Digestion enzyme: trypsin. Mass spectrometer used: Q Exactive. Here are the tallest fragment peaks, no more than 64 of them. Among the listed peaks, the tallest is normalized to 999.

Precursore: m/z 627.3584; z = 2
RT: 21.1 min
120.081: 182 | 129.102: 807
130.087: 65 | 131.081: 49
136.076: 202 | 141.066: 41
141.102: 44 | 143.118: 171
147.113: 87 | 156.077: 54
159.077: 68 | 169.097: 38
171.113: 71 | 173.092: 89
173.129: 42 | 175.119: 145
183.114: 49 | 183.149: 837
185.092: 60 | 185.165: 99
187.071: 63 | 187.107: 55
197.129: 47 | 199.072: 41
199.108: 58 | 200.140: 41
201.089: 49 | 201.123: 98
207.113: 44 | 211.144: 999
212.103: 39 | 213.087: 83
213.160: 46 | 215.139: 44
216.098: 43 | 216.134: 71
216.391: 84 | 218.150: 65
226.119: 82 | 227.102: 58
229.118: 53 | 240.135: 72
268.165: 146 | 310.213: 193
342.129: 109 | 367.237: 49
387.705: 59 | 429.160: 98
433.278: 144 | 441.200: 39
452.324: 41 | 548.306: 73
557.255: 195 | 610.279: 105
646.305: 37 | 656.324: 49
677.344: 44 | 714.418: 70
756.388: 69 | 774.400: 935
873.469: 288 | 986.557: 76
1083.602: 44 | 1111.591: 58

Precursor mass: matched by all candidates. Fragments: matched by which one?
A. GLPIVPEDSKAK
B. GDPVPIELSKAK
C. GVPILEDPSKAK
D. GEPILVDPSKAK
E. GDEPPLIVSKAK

A
Matches among the b and y ions: 12 for A, 3 for B, 6 for C, 4 for D and 3 for E.

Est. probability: 99%
Fragment matches:
129.102,y1-H2O
130.087,y1-NH3
143.118,a2
147.113,y1
171.113,b2
200.140,y2-H2O
201.123,y2-NH3
218.150,y2
268.165,b3
310.213,internal PIV
342.129,internal PED
387.705,y7++
429.160,internal PEDS
433.278,y4
441.200,internal VPED
548.306,y5
557.255,internal PEDSK
677.344,y6
756.388,y7-H2O
774.400,y7
873.469,y8
986.557,y9
1083.602,y10